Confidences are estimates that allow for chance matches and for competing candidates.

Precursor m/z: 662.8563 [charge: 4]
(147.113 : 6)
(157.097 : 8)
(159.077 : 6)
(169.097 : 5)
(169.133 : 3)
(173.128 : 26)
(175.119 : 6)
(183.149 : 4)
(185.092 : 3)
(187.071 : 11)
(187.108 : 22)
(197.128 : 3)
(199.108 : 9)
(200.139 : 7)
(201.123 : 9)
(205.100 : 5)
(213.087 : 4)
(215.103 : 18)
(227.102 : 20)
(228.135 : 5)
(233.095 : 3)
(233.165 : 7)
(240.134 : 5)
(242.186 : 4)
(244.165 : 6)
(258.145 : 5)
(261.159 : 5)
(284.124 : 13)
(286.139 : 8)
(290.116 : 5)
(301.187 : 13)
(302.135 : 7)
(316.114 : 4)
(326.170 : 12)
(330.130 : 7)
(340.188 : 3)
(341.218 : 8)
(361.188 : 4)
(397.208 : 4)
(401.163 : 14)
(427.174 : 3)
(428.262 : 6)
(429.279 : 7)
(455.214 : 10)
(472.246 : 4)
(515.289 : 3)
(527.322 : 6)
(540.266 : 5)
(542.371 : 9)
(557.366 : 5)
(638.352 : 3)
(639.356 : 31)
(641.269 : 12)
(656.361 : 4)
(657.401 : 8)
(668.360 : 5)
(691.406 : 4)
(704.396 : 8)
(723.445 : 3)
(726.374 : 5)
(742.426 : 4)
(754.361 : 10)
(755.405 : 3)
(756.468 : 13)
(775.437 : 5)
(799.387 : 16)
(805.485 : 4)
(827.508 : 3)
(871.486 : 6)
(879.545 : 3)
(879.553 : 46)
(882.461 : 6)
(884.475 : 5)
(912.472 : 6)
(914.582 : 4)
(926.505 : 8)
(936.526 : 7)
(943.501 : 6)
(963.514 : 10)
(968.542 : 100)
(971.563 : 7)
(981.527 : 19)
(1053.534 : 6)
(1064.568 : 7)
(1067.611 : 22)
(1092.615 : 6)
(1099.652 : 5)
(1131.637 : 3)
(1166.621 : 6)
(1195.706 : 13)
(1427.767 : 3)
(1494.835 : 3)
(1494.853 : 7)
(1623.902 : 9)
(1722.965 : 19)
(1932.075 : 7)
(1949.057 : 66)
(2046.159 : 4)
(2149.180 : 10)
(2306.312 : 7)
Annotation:
147.113  y1
244.165  y2
301.187  y3
429.279  y4
542.371  y5
657.401  y6
756.468  y7
871.486  y8
968.542  y9
1067.611  y10
1195.706  y11
1494.853  y14
1623.902  y15
1722.965  y16
926.505  y17(2+)
1949.057  y18
2149.180  y20
187.071  b2
286.139  b3
401.163  b4
159.077  a2
258.145  a3
284.124  internal-DVS-H2O
302.135  internal-DVS
316.114  internal-EGE
326.170  internal-PEV
330.130  internal-DVD
340.188  internal-LPE
455.214  internal-PEVE
540.266  internal-PDVDI
668.360  internal-PDVDIK
Proposed sequence: ADVDVSLPEVEGEIKVPDVDIKGPK 99%
Modifications: none | Precursor error: +0.2 ppm | Intensity explained: 45% | Protein match: Neuroblast differentiation-associated protein AHNAK isoform X20 (Ahnak, A0A9J7GVT0) | Protein's organism: Cricetulus griseus | Observed mass: 2647.396 Da | Residues the ladder does not order: A1-D2, S6-L7, G12-I14

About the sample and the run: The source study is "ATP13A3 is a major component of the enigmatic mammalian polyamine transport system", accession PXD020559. Source species: Cricetulus griseus. Digestion of the proteins employed trypsin. The mass spectrometer used for acquisition was Q Exactive HF. Fragment m/z values are singly charged equivalents where a charge could be assigned, and as recorded otherwise.